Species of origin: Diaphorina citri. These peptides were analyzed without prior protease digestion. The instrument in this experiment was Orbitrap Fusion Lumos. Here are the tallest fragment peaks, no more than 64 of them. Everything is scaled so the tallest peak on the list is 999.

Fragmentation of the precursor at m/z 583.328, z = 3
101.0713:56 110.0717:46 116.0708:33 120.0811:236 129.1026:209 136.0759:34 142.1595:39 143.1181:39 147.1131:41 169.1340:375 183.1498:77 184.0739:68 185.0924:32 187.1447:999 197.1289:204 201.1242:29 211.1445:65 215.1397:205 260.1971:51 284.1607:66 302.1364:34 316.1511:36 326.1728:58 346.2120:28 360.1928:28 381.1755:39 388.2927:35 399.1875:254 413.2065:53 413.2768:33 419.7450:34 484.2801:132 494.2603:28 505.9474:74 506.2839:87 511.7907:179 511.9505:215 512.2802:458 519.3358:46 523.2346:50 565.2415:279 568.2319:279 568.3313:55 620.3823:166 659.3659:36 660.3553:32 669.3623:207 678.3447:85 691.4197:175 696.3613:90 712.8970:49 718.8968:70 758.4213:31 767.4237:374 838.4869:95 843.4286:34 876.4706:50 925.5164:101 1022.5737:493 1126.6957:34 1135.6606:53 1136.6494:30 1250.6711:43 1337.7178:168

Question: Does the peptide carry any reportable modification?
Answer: No, none to report.

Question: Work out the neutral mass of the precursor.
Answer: With 1.00728 as the proton mass, (m/z − 1.00728) × 3 = 1746.962 Da.

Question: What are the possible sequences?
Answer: TIPVSDLPSFATMKLK (99%)

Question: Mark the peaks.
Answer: 187.14 (a(2)); 1022.57 (y(9)); 767.42 (y(14)^2+); 399.19 (int. PVSD); 120.08 (imm. F); 511.95 (y(14)^3+); 129.10 (y(1)-H2O); 669.36 (y(12)^2+); 215.14 (b(2)); 197.13 (b(2)-H2O); 511.79 (y(9)^2+); 691.42 (y(6)); 1337.72 (y(12)); 620.38 (y(5)); 925.52 (y(8)); 838.49 (y(7)); 183.15 (int. IP-CO); 718.90 (y(13)^2+); 284.16 (int. PVS); 211.14 (int. IP); 326.17 (int. DLP); 568.33 (y(10)^2+); 1135.66 (y(10)); 413.21 (int. SDLP); 260.20 (y(2)); 519.34 (y(4)); 147.11 (y(1)); 316.15 (int. SDL); 388.29 (y(3)); 302.14 (int. VSD); 419.75 (y(7)^2+); 660.36 (y(12)-H2O^2+); 185.09 (int. PS); 758.42 (y(14)-H2O^2+); 346.21 (y(6)^2+)